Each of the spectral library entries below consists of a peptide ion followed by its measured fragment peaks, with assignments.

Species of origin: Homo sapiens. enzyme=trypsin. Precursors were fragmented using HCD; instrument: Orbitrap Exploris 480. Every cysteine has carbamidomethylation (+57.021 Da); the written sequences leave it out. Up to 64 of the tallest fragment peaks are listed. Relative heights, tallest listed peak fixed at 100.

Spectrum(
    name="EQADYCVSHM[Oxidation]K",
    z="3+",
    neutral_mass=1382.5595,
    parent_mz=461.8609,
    mass_to_charge=np.array([110.07, 116.02, 119.08, 127.09, 129.07, 129.10, 130.06, 130.09, 132.08, 133.04, 136.08, 147.11, 149.05, 155.08, 159.09, 175.12, 185.16, 186.12, 187.09, 187.11, 195.08, 198.09, 201.12, 204.11, 204.13, 212.10, 225.04, 230.13, 240.10, 251.10, 258.12, 294.15, 297.67, 315.14, 315.70, 341.02, 359.03, 372.20, 390.21, 407.72, 416.29, 426.22, 429.09, 431.21, 444.25, 445.12, 445.24, 448.22, 453.74, 454.24, 470.70, 475.26, 518.24, 528.21, 531.32, 553.31, 563.74, 564.24, 594.34, 617.30, 695.38, 709.29, 713.34, 777.34]),
    rel=np.array([5, 3, 3, 2, 9, 16, 3, 7, 4, 4, 11, 19, 5, 4, 3, 6, 3, 13, 10, 3, 4, 3, 2, 2, 100, 5, 2, 12, 7, 3, 17, 2, 4, 7, 3, 13, 37, 2, 17, 3, 2, 10, 31, 3, 4, 4, 3, 2, 2, 3, 4, 2, 7, 2, 3, 3, 2, 2, 7, 5, 13, 3, 3, 2]),
    ion=["imm H", "", "", "", "", "y1-18", "", "y1-17", "", "imm C(cam)", "imm Y", "y1", "", "", "", "", "", "", "", "", "", "", "", "", "", "", "", "", "b2-18", "", "", "y2", "", "", "", "", "", "", "", "", "", "", "", "y3", "", "", "", "", "", "y4-64", "y7(2+)", "", "y4", "y8(2+)", "", "y5-64", "y9(2+)", "", "", "y5", "", "", "y6-64", "y6"]
)
Assignment confidence: 0.99

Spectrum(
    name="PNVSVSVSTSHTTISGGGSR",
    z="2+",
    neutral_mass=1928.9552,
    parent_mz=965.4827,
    mass_to_charge=np.array([138.62, 159.30, 175.12, 212.10, 283.18, 311.17, 355.20, 370.21, 380.19, 381.19, 398.20, 433.22, 451.27, 469.28, 479.26, 497.27, 520.25, 531.26, 548.28, 549.28, 566.29, 567.29, 584.30, 633.33, 647.35, 648.34, 665.36, 683.37, 717.35, 734.38, 766.89, 770.40, 801.39, 810.40, 835.43, 859.94, 916.96, 922.45, 943.47, 947.48, 956.48, 956.98, 972.48, 1059.52, 1077.53, 1095.54, 1160.56, 1196.59, 1197.61, 1229.59, 1230.57, 1247.60, 1297.63, 1346.66, 1392.71, 1410.71, 1415.69, 1416.66, 1433.70, 1435.68, 1532.76, 1619.80, 1718.87, 1719.84]),
    rel=np.array([5, 5, 4, 69, 9, 55, 3, 4, 37, 6, 32, 9, 6, 8, 30, 15, 29, 5, 8, 5, 14, 6, 13, 10, 4, 3, 9, 4, 11, 18, 7, 4, 4, 21, 25, 20, 11, 9, 4, 9, 31, 42, 25, 32, 3, 7, 32, 5, 4, 7, 4, 100, 4, 33, 4, 6, 7, 7, 100, 10, 23, 31, 6, 5]),
    ion=["", "", "y1", "b2", "a3", "b3", "", "a4", "b4-18", "", "b4", "y5", "", "a5", "b5-18", "b5", "y6", "", "", "", "b6-18", "", "b6", "y7", "", "", "b7-18", "b7", "y15(2+)", "y8", "y16(2+)", "b8", "y17-18(2+)", "y17(2+)", "y9", "y18(2+)", "y19(2+)", "", "", "", "parent-18(2+)", "parent-17(2+)", "y10", "y11", "b11-18", "b11", "y12", "b12", "", "y13-18", "y13-17", "y13", "b13", "y14", "b14-18", "b14", "y15-18", "y15-17", "y15", "", "y16", "y17", "y18", ""]
)
Assignment confidence: 0.99